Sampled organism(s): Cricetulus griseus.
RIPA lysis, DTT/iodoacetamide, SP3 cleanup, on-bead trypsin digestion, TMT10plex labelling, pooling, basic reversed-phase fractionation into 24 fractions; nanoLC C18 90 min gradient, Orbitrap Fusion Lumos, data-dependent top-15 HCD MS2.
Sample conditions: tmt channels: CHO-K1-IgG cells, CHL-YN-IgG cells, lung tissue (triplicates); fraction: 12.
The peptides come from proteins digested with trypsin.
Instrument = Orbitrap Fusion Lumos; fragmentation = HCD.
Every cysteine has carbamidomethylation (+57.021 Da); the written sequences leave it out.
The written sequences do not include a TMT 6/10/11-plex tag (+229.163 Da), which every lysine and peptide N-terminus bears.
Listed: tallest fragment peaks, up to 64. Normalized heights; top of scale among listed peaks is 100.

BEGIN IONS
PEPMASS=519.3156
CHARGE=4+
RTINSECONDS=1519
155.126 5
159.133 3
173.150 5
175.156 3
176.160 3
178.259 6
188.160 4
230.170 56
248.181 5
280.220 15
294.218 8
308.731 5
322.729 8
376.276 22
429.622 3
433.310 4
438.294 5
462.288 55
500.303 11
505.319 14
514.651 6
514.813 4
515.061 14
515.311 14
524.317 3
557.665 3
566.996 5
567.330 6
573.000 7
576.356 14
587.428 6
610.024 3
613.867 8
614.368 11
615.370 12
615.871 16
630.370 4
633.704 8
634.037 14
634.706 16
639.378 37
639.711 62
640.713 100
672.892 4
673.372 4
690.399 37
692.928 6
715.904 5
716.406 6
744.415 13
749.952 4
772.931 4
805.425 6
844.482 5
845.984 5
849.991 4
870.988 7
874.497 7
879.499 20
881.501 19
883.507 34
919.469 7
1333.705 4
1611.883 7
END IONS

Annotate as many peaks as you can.
376.276 y1 +K, 505.319 y2 +E, 576.356 y3 +A, 690.399 y4 +N, 805.425 y5 +D, 919.469 y6 +N, 715.904 y9^2 +PGK, 744.415 y10^2 +G, 587.428 b1 +K, 294.218 b1^2, 322.729 b2^2 +G, 692.928 b7^2, 462.288 b7^3, 749.952 b8^2 +N, 500.303 b8^3, 849.991 b10^2 +AE, 566.996 b10^3, 673.372 y4-17, 514.813 precursor-18^4, 515.061 precursor-17^4, 230.170 whole tag, 515.311 precursor-17^4 isotope, 567.330 b10^3 isotope, 716.406 y9^2 isotope

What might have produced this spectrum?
{"KGPGKNDNAEK": 0.99}

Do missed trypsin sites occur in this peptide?
2 skipped, after K1 and K5.

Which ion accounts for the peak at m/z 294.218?
m/z 294.218 is labelled b1^2, which refers to the first residue (K), charge 2+.

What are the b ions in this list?
b1, b2, b7, b8 and b10.